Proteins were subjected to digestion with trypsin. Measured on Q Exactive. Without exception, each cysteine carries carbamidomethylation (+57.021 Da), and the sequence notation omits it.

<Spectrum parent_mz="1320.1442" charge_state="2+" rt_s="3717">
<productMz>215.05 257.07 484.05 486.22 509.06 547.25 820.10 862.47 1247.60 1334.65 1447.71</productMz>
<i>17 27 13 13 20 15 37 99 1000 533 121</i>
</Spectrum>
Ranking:
1. SLICYQAQDLLSPCQPFLLGCR 60%
Neutral mass: 2638.274 Da
Peak labels: {"y7+": 862.47, "y10+": 1247.60, "y11+": 1334.65, "y12+": 1447.71}